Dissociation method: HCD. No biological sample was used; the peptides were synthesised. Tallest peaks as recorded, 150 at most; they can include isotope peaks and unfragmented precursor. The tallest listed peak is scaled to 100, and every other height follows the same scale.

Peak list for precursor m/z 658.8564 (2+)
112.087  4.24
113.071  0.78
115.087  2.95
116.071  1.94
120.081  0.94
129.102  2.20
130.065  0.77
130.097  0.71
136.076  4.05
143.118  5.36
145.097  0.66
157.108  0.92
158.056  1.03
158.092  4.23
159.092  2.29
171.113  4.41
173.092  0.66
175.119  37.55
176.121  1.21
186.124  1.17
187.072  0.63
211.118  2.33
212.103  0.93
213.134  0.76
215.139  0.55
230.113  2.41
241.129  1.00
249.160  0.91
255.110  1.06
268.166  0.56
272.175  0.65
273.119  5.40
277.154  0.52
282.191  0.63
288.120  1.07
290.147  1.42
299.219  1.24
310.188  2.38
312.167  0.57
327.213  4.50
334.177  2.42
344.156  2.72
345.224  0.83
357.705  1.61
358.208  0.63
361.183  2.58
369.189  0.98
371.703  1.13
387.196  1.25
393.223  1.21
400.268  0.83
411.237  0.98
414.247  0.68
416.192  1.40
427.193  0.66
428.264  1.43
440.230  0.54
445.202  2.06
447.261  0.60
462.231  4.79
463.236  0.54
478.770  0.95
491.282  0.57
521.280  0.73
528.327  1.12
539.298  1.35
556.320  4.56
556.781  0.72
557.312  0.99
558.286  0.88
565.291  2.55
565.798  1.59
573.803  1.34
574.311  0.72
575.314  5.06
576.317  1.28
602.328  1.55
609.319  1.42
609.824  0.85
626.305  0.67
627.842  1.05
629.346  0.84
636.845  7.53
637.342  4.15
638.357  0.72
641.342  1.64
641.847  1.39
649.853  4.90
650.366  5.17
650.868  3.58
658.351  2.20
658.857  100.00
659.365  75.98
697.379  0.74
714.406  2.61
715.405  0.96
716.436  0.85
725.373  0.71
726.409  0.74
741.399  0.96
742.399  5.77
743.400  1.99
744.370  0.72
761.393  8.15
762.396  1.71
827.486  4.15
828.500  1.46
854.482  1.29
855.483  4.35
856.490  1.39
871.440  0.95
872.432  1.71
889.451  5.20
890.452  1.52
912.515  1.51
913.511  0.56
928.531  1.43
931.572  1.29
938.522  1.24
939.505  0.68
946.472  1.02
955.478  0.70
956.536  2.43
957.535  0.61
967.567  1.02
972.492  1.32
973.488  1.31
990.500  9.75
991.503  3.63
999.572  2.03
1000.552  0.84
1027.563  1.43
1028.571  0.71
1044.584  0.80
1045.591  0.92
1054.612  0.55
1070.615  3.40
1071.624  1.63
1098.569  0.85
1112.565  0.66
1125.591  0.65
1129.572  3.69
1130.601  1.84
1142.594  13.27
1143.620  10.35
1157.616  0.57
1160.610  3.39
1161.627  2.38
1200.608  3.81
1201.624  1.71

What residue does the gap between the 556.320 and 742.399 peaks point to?
The match is tryptophan (W): gap 186.079, residue mass 186.079.

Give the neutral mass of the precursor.
1315.698 Da, obtained as 2 × (m/z − 1.00728).

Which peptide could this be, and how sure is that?
VARTQWLTADR
Conf.: almost certain, 99%

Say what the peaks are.
658.857 precursor++, 175.119 y1, 1142.594 b10, 990.500 y8, 761.393 y6, 742.399 b6, 273.119 y2-NH3, 143.118 a2, 889.451 y7, 575.314 y5, 649.853 precursor-H2O++, 462.231 y4, 556.320 b5, 327.213 b3, 171.113 b2, 855.483 b7, 112.087 Imm-R-NH3, 158.092 y1-NH3, 827.486 a7, 1200.608 y10-NH3, 1129.572 y9-NH3, 991.503 y8 isotope, 344.156 y3-NH3, 714.406 a6, 361.183 y3, 565.291 y9-NH3++, 956.536 b8, 230.113 TQ internal, 310.188 b3-NH3, 159.092 Imm-W, 445.202 y4-NH3, 999.572 a9, 743.400 b6 isotope, 762.396 y6 isotope, 872.432 y7-NH3, 565.798 y9-NH3++ isotope, 890.452 y7 isotope, 428.264 b4, 1027.563 b9, 928.531 a8, 609.319 y10++, 290.147 y2, 416.192 TQW internal, 856.490 b7 isotope, 539.298 b5-NH3, 573.803 y9++, 972.492 y8-H2O, 973.488 y8-H2O isotope, 576.317 y5 isotope, 938.522 b8-H2O, 299.219 a3, 176.121 y1 isotope, 371.703 b6++, 528.327 a5, 288.120 TAD internal, 411.237 b4-NH3, 715.405 a6 isotope, 871.440 y7-H2O, 478.770 b8++, 212.103 TQ-H2O internal, 157.108 y1-H2O, 558.286 y5-NH3, 609.824 y10++ isotope, 400.268 a4, 744.370 y6-NH3, 574.311 y9++ isotope, 1028.571 b9 isotope, 725.373 b6-NH3, 939.505 b8-NH3, 173.092 TA internal, 145.097 TA-CO internal, 187.072 AD internal, 957.535 b8 isotope, 215.139 LT internal, 463.236 y4 isotope

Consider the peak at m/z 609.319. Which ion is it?
The ion y10++ gives the peak at m/z 609.319; it corresponds to the last 10 residues (ARTQWLTADR), charge 2+.